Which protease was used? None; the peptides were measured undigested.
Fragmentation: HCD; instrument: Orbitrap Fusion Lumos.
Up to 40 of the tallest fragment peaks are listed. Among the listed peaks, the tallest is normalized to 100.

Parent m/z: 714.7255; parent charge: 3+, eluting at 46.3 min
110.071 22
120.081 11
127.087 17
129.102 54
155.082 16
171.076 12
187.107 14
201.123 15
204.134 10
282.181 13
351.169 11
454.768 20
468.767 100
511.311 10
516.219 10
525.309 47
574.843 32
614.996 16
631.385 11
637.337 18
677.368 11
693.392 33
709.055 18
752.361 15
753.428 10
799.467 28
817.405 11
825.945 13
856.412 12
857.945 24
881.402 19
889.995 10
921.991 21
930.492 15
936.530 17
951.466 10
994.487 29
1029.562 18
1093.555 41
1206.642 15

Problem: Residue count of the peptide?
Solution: 20 residues long.

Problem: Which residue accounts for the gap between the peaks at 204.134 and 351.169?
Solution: The gap comes to 147.035. The residue that fits is methionine (M) with oxidation, residue mass 147.035.

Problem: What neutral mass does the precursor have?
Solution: The calculation (m/z − 1.00728) × 3 returns 2141.155 Da.

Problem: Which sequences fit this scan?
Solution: LSVKAQTAHIVLEDGTKM(ox)KG [0.99]

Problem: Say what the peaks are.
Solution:
* 110.07 = Imm-H
* 187.11 = y2-NH3
* 201.12 = b2
* 204.13 = y2
* 282.18 = b3-H2O
* 351.17 = y3
* 468.77 = b9^2
* 525.31 = b10^2
* 574.84 = b11^2
* 615.00 = y17^3
* 631.39 = b12^2
* 637.34 = y6
* 693.39 = precursor-CH4SO^3
* 709.06 = precursor-NH3^3
* 752.36 = y7
* 799.47 = b8
* 817.41 = y8-CH4SO
* 825.95 = y16-CH4SO^2
* 857.95 = y16^2
* 881.40 = y8
* 890.00 = y17-CH4SO^2
* 921.99 = y17^2
* 930.49 = y9-CH4SO
* 936.53 = b9
* 994.49 = y9
* 1029.56 = y10-CH4SO
* 1093.56 = y10
* 1206.64 = y11